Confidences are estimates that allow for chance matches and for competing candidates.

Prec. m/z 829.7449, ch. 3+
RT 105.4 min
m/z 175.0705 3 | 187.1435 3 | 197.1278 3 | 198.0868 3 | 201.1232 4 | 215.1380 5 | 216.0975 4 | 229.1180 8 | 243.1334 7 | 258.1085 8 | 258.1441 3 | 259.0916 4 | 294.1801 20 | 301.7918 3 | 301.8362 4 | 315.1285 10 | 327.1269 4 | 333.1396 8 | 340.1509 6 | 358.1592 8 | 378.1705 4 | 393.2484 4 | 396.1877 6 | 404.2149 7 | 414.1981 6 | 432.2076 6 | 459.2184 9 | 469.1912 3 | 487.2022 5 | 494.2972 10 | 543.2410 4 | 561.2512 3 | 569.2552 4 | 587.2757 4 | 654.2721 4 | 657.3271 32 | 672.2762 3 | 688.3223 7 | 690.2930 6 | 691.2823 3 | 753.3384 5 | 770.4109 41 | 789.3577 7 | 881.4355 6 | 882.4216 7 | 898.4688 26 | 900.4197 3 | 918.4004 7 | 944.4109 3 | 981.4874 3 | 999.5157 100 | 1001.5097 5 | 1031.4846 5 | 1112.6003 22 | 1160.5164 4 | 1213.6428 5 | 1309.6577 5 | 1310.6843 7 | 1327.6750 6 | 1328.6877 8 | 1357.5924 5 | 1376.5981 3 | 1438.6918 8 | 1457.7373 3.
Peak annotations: {"b2": 175.0705, "int(TL-CO)": 187.1435, "y3^2": 197.1278, "int(NT-H2O)": 198.0868, "int(TV)": 201.1232, "int(TL)": 215.1380, "int(NT)": 216.0975, "int(VE)": 229.1180, "int(EL)": 243.1334, "b3-H2O": 258.1085, "int(TGV)": 258.1441, "int(EE)": 259.0916, "y2": 294.1801, "b4-H2O": 315.1285, "b4": 333.1396, "int(VEE-H2O)": 340.1509, "int(VEE)": 358.1592, "int(IM(diox)T)": 378.1705, "y3": 393.2484, "a5": 404.2149, "b5-H2O": 414.1981, "b5": 432.2076, "int(EEVE)": 487.2022, "y4": 494.2972, "b6-H2O": 543.2410, "b6": 561.2512, "y5": 657.3271, "b7-H2O": 672.2762, "b7": 690.2930, "y6": 770.4109, "b8": 789.3577, "y7-NH3": 881.4355, "y7": 898.4688, "b9": 918.4004, "y8": 999.5157, "b10": 1031.4846, "y9": 1112.6003, "b11": 1160.5164, "y10": 1213.6428, "y11": 1327.6750, "y11 iso1": 1328.6877}
Potential peptides:
1. SSTGVEEVELENTLTQIM(diox)TVFK, fairly high
PTMs: dioxidation on M18
Elemental formula: C106H175N25O41S
Calculated mass: 2486.2098 Da
Precursor mass error: +1.2 ppm
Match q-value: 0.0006
Source protein: Cullin-1 (SMACR_07196, A0A8S8ZRM1)
Protein positions: 433-454
Organism: Sordaria macrospora
Residues whose order the peaks leave open: T3-G4, F21-K22

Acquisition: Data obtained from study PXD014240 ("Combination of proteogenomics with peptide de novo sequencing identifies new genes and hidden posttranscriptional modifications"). Source organism: Sordaria macrospora. The sample: strain: R19027 (wild type); genotype: wild type; genome: PRJNA391581; material: mycelium; time: 7 days; medium: BMM liquid medium; method: trypsin digestion, pH 8. Peptides were produced with trypsin as the protease.